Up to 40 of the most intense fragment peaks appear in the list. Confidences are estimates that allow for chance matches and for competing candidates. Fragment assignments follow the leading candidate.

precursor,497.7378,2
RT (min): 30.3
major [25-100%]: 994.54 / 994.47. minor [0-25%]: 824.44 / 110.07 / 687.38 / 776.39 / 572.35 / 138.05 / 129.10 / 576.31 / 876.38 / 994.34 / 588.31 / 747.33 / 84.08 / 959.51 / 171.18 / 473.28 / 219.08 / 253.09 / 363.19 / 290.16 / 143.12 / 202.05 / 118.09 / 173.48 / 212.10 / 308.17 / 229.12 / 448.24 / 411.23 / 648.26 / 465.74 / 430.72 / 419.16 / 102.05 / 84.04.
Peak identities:
* 84.04 = immonium E-H2O
* 84.08 = immonium K-NH3
* 102.05 = immonium E
* 219.08 = b2
* 419.16 = b4
* 465.74 = prec-CH4SO^2
* 576.31 = y5
* 776.39 = y7
* 994.47 = prec
Candidate peptides:
- AM[Oxidation]AEPNAKF (90%)
PTMs: oxidation on M2
Formula: C43H67N11O14S
Precursor error: +2.1 ppm
Bond coverage: 2 of 8
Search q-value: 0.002
Protein match: Squalene monooxygenase (SQLE, Q14534)
Protein positions: 237-245
Protein's organism: Homo sapiens
Likely co-fragmented peptide: GLHDGIQRV (2+, m/z 497.78): y1 118.09, b3 308.17, y5 572.35, y6 687.38, y7 824.44

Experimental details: The sample under study is from Homo sapiens. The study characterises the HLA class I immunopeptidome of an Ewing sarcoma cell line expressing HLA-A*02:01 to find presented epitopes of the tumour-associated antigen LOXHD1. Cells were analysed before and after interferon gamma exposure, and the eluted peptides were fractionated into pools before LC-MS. Recorded for this sample: run type: fraction series; strain: SK-N-MC expressing HLA-A*02:01; material: cells; health: Ewing sarcoma; treatment: untreated; extract: HLA class I peptides (bb7.2 immunoprecipitation); fraction: 4. Digestion protocol: none (no protease). Run on Orbitrap Fusion.